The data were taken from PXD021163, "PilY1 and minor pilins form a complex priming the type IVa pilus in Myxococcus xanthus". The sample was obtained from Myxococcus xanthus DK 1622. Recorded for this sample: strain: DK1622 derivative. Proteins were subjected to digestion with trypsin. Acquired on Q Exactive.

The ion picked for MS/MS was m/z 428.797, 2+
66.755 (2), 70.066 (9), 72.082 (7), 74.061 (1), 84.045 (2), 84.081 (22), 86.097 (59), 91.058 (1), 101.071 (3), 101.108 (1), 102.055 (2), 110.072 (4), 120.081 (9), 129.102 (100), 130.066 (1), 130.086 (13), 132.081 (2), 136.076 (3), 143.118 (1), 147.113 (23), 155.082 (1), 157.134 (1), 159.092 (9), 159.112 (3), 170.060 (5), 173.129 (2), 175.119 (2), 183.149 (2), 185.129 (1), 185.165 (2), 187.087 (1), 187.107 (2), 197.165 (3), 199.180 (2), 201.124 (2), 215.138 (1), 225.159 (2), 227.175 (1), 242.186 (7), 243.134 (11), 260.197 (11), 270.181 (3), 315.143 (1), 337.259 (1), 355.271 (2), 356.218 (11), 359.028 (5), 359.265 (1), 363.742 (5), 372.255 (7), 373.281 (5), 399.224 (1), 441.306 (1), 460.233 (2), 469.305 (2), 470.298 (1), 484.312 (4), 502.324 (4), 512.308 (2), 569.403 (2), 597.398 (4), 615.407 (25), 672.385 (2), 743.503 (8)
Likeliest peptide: LKLEIIK
Match probability: 50%
Other candidates: LKLELLK - 50%
Measured neutral mass: 855.579 Da
Peak assignments for the first candidate: y1 = 147.11, y2 = 260.20, y3 = 373.28, y4 = 502.32, y5 = 615.41, y6 = 743.50, y6++ = 372.26, b2 = 242.19, b3 = 355.27, b4 = 484.31, b5 = 597.40, y1-H2O = 129.10, y1-NH3 = 130.09, y6-NH3++ = 363.74, b2-NH3 = 225.16, b3-H2O = 337.26, a5 = 569.40, int II-CO = 199.18, int LE-CO = 215.14, int II = 227.18, int LE = 243.13, int LEI = 356.22, int LEII = 469.31, immonium E-H2O = 84.05, immonium K-NH3 = 84.08, immonium L/I = 86.10, immonium K = 101.11, immonium E = 102.06